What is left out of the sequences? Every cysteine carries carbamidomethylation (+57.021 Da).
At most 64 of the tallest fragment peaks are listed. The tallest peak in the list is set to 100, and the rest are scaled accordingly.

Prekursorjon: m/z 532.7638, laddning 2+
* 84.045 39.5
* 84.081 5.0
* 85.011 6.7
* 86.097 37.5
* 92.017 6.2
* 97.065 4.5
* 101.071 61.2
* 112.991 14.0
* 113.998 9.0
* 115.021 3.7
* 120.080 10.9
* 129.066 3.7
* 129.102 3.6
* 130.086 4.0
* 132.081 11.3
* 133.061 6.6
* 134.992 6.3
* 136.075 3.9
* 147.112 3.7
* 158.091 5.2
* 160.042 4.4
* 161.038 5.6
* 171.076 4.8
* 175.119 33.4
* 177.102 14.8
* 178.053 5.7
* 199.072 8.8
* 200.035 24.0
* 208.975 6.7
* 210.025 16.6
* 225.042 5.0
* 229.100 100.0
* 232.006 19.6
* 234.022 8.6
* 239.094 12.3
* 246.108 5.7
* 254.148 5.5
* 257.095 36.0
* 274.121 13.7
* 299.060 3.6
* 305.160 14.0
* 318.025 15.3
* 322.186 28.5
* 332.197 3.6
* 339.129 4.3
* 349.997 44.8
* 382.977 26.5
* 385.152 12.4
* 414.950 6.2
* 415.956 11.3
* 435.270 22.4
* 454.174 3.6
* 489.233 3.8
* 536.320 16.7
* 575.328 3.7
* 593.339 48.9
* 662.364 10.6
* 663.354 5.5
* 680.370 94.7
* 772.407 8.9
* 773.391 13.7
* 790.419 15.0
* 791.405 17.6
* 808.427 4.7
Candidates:
  CLQ(-nh3)SGTLFR (confidence 0.60)
  other (confidence 0.40)
Neutral mass: 1063.513 Da
Ions assigned: 86.097 is immonium L/I, 120.080 is immonium F, 158.091 is y1-NH3, 175.119 is y1, 246.108 is SGT internal, 274.121 is b2, 305.160 is y2-NH3, 322.186 is y2, 385.152 is b3, 435.270 is y3, 454.174 is b4-H2O, 536.320 is y4, 575.328 is y5-H2O, 593.339 is y5, 662.364 is y6-H2O, 680.370 is y6, 773.391 is y7-H2O, 791.405 is y7

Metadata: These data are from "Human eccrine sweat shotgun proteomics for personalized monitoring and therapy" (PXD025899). Organism(s): Homo sapiens. Conditions of this sample: material: eccrine sweat; clinical group: healthy. Protease: trypsin. Measurements were performed with Q Exactive Plus as the instrument. Charge deconvolution was applied to those fragments whose charge was readable.